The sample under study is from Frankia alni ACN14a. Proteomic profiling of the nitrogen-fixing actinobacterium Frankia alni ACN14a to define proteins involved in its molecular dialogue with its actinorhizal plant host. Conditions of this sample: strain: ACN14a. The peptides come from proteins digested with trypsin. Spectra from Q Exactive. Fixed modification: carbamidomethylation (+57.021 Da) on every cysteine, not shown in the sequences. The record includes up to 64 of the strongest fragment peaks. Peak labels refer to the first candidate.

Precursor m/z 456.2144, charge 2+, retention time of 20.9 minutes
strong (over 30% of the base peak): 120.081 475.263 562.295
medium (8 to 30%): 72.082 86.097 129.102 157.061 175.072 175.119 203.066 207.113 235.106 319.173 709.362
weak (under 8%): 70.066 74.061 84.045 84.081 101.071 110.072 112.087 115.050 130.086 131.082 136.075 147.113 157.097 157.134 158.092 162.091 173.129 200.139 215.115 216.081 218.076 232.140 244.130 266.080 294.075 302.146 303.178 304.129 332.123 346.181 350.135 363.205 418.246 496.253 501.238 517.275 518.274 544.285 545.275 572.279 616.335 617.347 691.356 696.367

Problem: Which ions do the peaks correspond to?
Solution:
mz,ion
72.08,immonium V
112.09,immonium R-NH3
120.08,immonium F
129.10,int(GV-CO)
157.10,int(GV)
158.09,y1-NH3
175.07,a2
175.12,y1
203.07,b2
207.11,int(FS-CO)
215.12,y2-NH3
232.14,y2
235.11,int(FS)
244.13,int(SGV)
302.15,y3-NH3
319.17,y3
332.12,b3-H2O
346.18,y7-H2O^2
350.14,b3
475.26,y5
544.29,y6-H2O
562.30,y6
691.36,y7-H2O
709.36,y7

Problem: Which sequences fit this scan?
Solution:
* SDFSGVSGR (0.99)

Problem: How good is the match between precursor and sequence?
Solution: Compared with the calculated m/z (456.2145), the error amounts to -0.2 ppm.

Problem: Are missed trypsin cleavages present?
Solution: No, none.

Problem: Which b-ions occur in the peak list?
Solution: b2 and b3.

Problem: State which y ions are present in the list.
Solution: y1, y2, y3, y5, y6 and y7.